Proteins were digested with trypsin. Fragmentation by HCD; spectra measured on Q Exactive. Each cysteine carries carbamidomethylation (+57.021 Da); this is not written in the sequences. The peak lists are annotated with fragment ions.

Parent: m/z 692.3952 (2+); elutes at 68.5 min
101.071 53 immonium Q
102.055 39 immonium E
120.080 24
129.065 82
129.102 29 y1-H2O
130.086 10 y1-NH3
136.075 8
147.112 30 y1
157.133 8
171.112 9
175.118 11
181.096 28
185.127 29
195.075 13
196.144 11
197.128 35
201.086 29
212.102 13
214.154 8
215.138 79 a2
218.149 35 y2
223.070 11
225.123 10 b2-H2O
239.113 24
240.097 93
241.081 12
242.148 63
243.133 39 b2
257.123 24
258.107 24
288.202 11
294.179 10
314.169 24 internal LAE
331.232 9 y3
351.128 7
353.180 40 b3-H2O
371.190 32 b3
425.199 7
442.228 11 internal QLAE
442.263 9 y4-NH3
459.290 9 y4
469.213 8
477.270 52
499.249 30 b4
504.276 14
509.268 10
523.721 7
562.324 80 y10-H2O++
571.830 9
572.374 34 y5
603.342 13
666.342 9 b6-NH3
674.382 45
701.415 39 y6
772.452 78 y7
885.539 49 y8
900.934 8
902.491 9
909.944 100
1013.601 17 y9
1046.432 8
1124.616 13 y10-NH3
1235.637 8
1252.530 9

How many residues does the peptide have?
It has 12 residues.

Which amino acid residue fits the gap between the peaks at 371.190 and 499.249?
The residue mass of glutamine (Q) is 128.059, which matches the gap of 128.059.

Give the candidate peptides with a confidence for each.
1. LEQQLAELQIAK | 99%
Apparently also in the isolation window: EQPFREEEEEVAVSEIR (3+, m/z 692.67): y1 175.12, b2 258.11, y2 288.20, y4 504.28, y5 603.34, y6 674.38, y8 902.49